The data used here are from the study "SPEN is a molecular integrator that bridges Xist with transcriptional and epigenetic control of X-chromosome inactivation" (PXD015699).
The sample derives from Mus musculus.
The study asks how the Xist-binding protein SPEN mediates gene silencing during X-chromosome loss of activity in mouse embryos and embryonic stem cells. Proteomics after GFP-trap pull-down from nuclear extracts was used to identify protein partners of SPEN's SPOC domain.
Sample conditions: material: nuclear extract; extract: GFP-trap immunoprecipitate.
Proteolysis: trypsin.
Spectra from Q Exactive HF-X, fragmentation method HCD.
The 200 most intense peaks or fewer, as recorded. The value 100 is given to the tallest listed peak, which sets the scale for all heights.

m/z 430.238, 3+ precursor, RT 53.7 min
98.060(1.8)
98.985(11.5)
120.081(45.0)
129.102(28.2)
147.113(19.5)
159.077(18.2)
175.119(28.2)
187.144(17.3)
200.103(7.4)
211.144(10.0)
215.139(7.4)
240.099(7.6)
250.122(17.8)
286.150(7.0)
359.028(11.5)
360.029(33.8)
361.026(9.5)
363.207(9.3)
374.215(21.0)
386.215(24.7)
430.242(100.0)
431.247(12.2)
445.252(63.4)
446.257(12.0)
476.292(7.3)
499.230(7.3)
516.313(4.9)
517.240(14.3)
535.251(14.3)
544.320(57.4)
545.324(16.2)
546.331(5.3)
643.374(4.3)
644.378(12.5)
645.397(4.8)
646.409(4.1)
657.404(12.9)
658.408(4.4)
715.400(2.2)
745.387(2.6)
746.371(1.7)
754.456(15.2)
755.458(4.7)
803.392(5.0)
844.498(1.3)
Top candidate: TSAAGFPLVAAQR
Confidence in the match: 99%
Mods: none
Molecular formula: C57H93N17O17
Intensity explained: 63%
From protein: Zinc finger CCCH-type antiviral protein 1 (Zc3hav1, Q3UPF5)
Species: Mus musculus
Precursor neutral mass: 1287.692 Da
Residues whose order the peaks leave open: T1-F6, A11-Q12
Ions assigned: 430.242 (precursor+++), 445.252 (y4+), 544.320 (y5+), 120.081 (imm(F)), 175.119 (y1+), 374.215 (y3+), 159.077 (internal SA), 545.324 (y5+ isotope), 754.456 (y7+), 517.240 (b6-H2O+), 535.251 (b6+), 657.404 (y6+), 446.257 (y4+ isotope), 211.144 (internal PL), 200.103 (internal AQ), 286.150 (y2-NH3+), 546.331 (y5+ 2nd isotope), 755.458 (y7+ isotope), 658.408 (y6+ isotope), 745.387 (b8+)